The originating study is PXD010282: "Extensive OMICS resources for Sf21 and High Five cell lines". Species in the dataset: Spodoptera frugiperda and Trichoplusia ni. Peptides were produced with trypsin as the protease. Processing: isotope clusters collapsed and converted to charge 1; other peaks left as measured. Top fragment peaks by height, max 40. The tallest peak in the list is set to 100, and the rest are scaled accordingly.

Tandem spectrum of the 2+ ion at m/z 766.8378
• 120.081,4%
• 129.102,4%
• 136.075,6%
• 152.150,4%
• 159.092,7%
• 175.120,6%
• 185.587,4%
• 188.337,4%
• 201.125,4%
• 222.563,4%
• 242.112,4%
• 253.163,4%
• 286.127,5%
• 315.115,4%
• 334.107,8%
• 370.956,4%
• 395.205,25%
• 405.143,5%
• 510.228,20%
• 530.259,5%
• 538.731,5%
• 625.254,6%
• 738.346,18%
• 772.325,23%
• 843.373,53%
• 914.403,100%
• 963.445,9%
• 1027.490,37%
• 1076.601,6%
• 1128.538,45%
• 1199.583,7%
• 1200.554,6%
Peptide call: SDMATLAAFDN[+0.9840]GYR (near certain, 99%)
Modified residues: deamidation on N11 | Calculated monoisotopic mass: 1531.6613 Da | Error: -0.2 ppm | Bonds covered: 10 of 13 | Protein: Uncharacterized protein LOC113500244 (LOC113500244, A0A7E5W8D7) | Residues: 286-299 | Precursor neutral mass: 1531.661 Da | Stretches of unproven order: S1-M3, G12-Y13
Annotated peaks: immonium F = 120.081, immonium Y = 136.075, y1 = 175.120, b3 = 334.107, y3 = 395.205, b4 = 405.143, y4 = 510.228, y5 = 625.254, y6 = 772.325, y7 = 843.373, y8 = 914.403, y9 = 1027.490, y10 = 1128.538, y11 = 1199.583